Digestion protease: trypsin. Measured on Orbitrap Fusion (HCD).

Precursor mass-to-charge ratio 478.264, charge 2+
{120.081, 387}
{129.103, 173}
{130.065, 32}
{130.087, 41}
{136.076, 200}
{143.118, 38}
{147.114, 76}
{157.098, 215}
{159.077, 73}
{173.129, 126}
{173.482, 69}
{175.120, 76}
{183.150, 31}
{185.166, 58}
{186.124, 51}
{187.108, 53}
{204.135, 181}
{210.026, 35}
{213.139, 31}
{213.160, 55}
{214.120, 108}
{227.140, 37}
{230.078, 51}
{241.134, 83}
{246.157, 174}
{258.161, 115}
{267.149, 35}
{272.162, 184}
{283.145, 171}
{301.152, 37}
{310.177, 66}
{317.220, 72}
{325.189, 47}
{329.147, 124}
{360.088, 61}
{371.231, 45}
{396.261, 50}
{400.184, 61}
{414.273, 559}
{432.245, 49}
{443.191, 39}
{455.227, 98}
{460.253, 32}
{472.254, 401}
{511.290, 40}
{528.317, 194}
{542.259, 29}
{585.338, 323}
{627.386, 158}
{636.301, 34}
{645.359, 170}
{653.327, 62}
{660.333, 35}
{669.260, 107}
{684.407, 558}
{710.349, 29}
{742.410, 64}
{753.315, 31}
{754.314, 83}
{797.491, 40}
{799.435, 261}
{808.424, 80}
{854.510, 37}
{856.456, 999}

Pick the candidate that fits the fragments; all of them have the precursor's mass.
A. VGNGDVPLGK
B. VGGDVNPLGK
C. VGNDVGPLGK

Best fit: B

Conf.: 99%
Identified fragments: {"129.10": "a2", "130.09": "y1-NH3", "147.11": "y1", "157.10": "b2", "186.12": "a3", "187.11": "y2-NH3", "204.14": "y2", "214.12": "b3", "230.08": "int GGD", "301.15": "a4", "317.22": "y3", "325.19": "int NPL", "329.15": "b4", "396.26": "y4-H2O", "414.27": "y4", "511.29": "y5-NH3", "528.32": "y5", "542.26": "b6", "627.39": "y6", "742.41": "y7", "799.44": "y8", "856.46": "y9"}